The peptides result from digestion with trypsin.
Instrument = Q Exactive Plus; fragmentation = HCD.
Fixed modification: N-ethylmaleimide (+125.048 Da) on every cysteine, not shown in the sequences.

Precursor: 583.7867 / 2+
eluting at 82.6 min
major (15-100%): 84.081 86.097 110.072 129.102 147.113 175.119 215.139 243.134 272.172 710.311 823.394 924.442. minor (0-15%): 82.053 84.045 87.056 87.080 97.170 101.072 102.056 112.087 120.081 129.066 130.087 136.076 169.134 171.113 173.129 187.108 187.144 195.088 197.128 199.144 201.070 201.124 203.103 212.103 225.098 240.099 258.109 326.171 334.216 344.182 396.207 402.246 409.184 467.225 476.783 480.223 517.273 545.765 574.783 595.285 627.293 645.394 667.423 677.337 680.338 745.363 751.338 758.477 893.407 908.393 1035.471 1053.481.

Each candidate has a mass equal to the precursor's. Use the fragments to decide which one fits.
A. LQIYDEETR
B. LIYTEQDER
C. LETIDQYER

C
Looking at matched b and y ions, we get 2 for A, 2 for B and 9 for C.

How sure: almost certain
Matched peaks:
175.119,y1
467.225,y3
595.285,y4
710.311,y5
823.394,y6
924.442,y7
1053.481,y8
243.134,b2
344.182,b3
1035.471,y8-H2O
326.171,b3-H2O
215.139,a2
574.783,prec-H2O^2
84.045,immonium E-H2O
86.097,immonium L/I
101.072,immonium Q
102.056,immonium E
112.087,immonium R-NH3
136.076,immonium Y